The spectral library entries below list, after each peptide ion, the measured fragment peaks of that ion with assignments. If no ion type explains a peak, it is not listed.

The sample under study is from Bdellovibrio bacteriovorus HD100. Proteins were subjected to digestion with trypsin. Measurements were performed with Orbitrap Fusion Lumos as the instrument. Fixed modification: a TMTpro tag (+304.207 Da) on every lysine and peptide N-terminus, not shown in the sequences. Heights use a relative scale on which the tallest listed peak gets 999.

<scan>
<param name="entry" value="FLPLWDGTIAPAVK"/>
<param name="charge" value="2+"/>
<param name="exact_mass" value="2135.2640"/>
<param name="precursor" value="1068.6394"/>
<ions>
<pt mz="305.214" intensity="83" label="cleaved tag"/>
<pt mz="424.287" intensity="144" label="a(1)+"/>
<pt mz="451.320" intensity="375" label="y(1)+"/>
<pt mz="452.283" intensity="755" label="b(1)+"/>
<pt mz="512.249" intensity="68" label="int PLWD"/>
<pt mz="537.371" intensity="127" label="a(2)+"/>
<pt mz="550.388" intensity="169" label="y(2)+"/>
<pt mz="565.366" intensity="867" label="b(2)+"/>
<pt mz="621.424" intensity="40" label="y(3)+"/>
<pt mz="662.419" intensity="49" label="b(3)+"/>
<pt mz="670.317" intensity="42" label="int PLWDGT"/>
<pt mz="718.477" intensity="999" label="y(4)+"/>
<pt mz="747.509" intensity="59" label="a(4)+"/>
<pt mz="775.503" intensity="234" label="b(4)+"/>
<pt mz="789.514" intensity="397" label="y(5)+"/>
<pt mz="902.597" intensity="85" label="y(6)+"/>
<pt mz="933.588" intensity="46" label="a(5)+"/>
<pt mz="961.582" intensity="61" label="b(5)+"/>
<pt mz="1060.666" intensity="191" label="y(8)+"/>
<pt mz="1076.605" intensity="166" label="b(6)+"/>
<pt mz="1133.631" intensity="35" label="b(7)+"/>
<pt mz="1175.688" intensity="94" label="y(9)+"/>
<pt mz="1216.668" intensity="45" label="b(8)-H2O+"/>
<pt mz="1234.673" intensity="111" label="b(8)+"/>
<pt mz="1329.753" intensity="44" label="b(9)-H2O+"/>
<pt mz="1347.756" intensity="120" label="b(9)+"/>
<pt mz="1361.774" intensity="69" label="y(10)+"/>
<pt mz="1418.796" intensity="179" label="b(10)+"/>
<pt mz="1571.908" intensity="150" label="y(12)+"/>
</ions>
</scan>
Confidence in the match: 0.99

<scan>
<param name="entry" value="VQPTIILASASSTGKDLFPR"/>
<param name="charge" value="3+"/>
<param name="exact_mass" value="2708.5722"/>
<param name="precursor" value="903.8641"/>
<ions>
<pt mz="305.214" intensity="243" label="cleaved tag"/>
<pt mz="376.287" intensity="225" label="a(1)+"/>
<pt mz="404.282" intensity="646" label="b(1)+"/>
<pt mz="532.335" intensity="999" label="b(2)+"/>
<pt mz="712.430" intensity="156" label="b(4)-H2O+"/>
<pt mz="730.440" intensity="262" label="b(4)+"/>
<pt mz="843.526" intensity="361" label="b(5)+"/>
<pt mz="897.862" intensity="179" label="parent-H2O+++"/>
<pt mz="956.612" intensity="238" label="b(6)+"/>
<pt mz="1089.625" intensity="452" label="b(16)++"/>
<pt mz="1145.145" intensity="293" label="y(19)-NH3++"/>
<pt mz="1153.660" intensity="149" label="y(19)++"/>
<pt mz="1324.756" intensity="152" label="y(9)+"/>
<pt mz="1411.784" intensity="333" label="y(10)+"/>
<pt mz="1482.816" intensity="160" label="y(11)+"/>
<pt mz="1569.851" intensity="511" label="y(12)+"/>
<pt mz="1640.896" intensity="342" label="y(13)+"/>
<pt mz="1753.976" intensity="275" label="y(14)+"/>
<pt mz="1867.061" intensity="155" label="y(15)+"/>
</ions>
</scan>
Confidence in the match: 0.99

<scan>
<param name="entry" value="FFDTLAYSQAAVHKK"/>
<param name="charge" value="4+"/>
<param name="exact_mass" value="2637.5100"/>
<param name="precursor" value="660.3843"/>
<ions>
<pt mz="305.213" intensity="363" label="cleaved tag"/>
<pt mz="442.315" intensity="253" label="y(2)++"/>
<pt mz="451.319" intensity="618" label="y(1)+"/>
<pt mz="452.282" intensity="398" label="b(1)+"/>
<pt mz="510.843" intensity="828" label="y(3)++"/>
<pt mz="595.897" intensity="455" label="y(5)++"/>
<pt mz="631.414" intensity="505" label="y(6)++"/>
<pt mz="714.377" intensity="663" label="b(3)+"/>
<pt mz="738.960" intensity="514" label="y(8)++"/>
<pt mz="797.411" intensity="270" label="b(4)-H2O+"/>
<pt mz="815.424" intensity="999" label="b(4)+"/>
<pt mz="820.489" intensity="295" label="y(9)++"/>
<pt mz="856.010" intensity="245" label="y(10)++"/>
<pt mz="910.493" intensity="446" label="b(5)-H2O+"/>
<pt mz="928.509" intensity="351" label="b(5)+"/>
<pt mz="999.545" intensity="794" label="b(6)+"/>
</ions>
</scan>
Confidence in the match: 0.99

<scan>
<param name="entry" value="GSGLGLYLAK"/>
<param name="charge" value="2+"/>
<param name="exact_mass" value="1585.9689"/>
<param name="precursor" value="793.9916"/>
<ions>
<pt mz="305.214" intensity="434" label="cleaved tag"/>
<pt mz="362.237" intensity="232" label="b(1)+"/>
<pt mz="449.270" intensity="150" label="b(2)+"/>
<pt mz="451.320" intensity="999" label="y(1)+"/>
<pt mz="506.290" intensity="290" label="b(3)+"/>
<pt mz="522.358" intensity="778" label="y(2)+"/>
<pt mz="591.378" intensity="251" label="a(4)+"/>
<pt mz="619.373" intensity="389" label="b(4)+"/>
<pt mz="635.441" intensity="616" label="y(3)+"/>
<pt mz="676.394" intensity="464" label="b(5)+"/>
<pt mz="761.484" intensity="340" label="a(6)+"/>
<pt mz="784.985" intensity="212" label="parent-H2O++"/>
<pt mz="789.477" intensity="893" label="b(6)+"/>
<pt mz="798.505" intensity="513" label="y(4)+"/>
<pt mz="952.545" intensity="938" label="b(7)+"/>
<pt mz="968.613" intensity="325" label="y(6)+"/>
<pt mz="1065.631" intensity="737" label="b(8)+"/>
<pt mz="1136.658" intensity="527" label="b(9)+"/>
<pt mz="1138.709" intensity="201" label="y(8)+"/>
<pt mz="1225.741" intensity="122" label="y(9)+"/>
</ions>
</scan>
Confidence in the match: 0.99